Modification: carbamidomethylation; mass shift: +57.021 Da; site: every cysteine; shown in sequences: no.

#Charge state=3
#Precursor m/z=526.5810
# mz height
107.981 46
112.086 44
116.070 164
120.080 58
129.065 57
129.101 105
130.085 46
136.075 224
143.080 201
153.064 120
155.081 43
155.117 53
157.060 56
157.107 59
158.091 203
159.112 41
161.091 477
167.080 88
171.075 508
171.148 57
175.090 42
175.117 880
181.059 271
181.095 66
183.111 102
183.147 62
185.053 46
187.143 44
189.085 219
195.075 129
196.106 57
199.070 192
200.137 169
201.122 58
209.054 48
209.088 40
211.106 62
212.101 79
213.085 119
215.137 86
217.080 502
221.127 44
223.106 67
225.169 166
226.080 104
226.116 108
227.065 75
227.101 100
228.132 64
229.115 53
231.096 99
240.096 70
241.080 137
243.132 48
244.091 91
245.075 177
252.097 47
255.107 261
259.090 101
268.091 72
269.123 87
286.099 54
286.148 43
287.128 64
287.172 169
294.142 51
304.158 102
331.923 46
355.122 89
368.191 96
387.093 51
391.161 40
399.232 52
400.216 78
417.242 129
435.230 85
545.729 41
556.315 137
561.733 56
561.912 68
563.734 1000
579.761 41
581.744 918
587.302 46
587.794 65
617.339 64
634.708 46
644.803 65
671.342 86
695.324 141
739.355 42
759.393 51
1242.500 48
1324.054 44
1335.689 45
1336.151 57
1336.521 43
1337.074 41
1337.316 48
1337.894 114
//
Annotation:
175.117	y1
304.158	y2
417.242	y3
287.172	y4^2
644.803	y10^2
695.324	y11^2
189.085	b2
157.107	y1-H2O
158.091	y1-NH3
286.148	y2-H2O
287.128	y2-NH3
399.232	y3-H2O
400.216	y3-NH3
556.315	y4-NH3
671.342	y5-NH3
171.075	b2-H2O
161.091	a2
112.086	R-NH3 immonium
Rank 1: TSTDEENLDRLER
Posterior probability: 0.99
Calculated monoisotopic mass: 1576.7329 Da
Mass error: -7.4 ppm
Matched intensity: 28%
From protein: Tropomyosin (MGAL_10B038529, A0A8B6F8B1)
Residues: 134-146
Protein's organism: Mytilus galloprovincialis
Observed mass: 1576.721 Da
Stretches of unproven order: T1-S2, D4-D9

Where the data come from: The sample analysed here came from Mytilus galloprovincialis. The sample: material: digestive gland. Proteins were cut into peptides with trypsin. The mass spectrometer was LTQ Orbitrap Velos.